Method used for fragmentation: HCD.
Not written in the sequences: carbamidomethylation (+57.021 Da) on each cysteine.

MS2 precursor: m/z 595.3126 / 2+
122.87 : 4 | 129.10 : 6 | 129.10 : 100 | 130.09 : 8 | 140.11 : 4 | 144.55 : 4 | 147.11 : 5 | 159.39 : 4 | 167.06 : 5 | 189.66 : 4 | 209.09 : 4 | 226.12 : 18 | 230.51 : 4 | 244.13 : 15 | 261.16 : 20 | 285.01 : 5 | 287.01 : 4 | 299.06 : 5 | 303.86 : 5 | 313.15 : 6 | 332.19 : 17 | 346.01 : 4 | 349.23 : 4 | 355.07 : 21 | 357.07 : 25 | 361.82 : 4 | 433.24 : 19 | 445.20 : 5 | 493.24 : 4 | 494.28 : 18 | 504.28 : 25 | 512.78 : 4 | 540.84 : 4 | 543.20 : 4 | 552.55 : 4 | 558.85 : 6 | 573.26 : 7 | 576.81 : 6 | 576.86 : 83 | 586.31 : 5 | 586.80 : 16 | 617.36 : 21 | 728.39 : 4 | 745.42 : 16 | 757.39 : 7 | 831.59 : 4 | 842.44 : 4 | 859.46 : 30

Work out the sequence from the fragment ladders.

The precursor at m/z 595.3126, charge 2+, has a neutral mass of 1188.611 Da.

y series, read from the C-terminus, beginning at water plus a proton (19.018):
y1 147.11: +128.09 = K
y2 261.16: +114.05 = N
y3 332.19: +71.03 = A
y4 433.24: +101.05 = T
y5 504.28: +71.04 = A
y6 617.36: +113.08 = L/I
y7 745.42: +128.06 = Q
y8 859.46: +114.04 = N
How far from the last y ion to MH+? 330.16 = a stretch of undetermined residues

b ladder, starting at 1.007 for a proton, read from the N-terminus:
b? 445.20: +444.19 = a stretch of undetermined residues
b? 573.26: +128.06 = Q
b? 757.39: +184.13 = tentatively A + L/I, order unknown

Partial sequence: [330.16]NQLATANK. Any L could be I.

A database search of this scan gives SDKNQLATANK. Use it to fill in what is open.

330.16 Da is SDK, whose residues add up to 330.154.
Whole peptide: calculated 1188.610 Da, measured 1188.611.

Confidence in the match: firm, 99%
Annotation:
147.11  y1
261.16  y2
332.19  y3
433.24  y4
504.28  y5
617.36  y6
745.42  y7
859.46  y8
494.28  y9²⁺
445.20  b4
573.26  b5
757.39  b7
129.10  y1-H2O
130.09  y1-NH3
244.13  y2-NH3
728.39  y7-NH3
842.44  y8-NH3
313.15  b3-H2O
586.31  p-H2O²⁺
586.80  p-NH3²⁺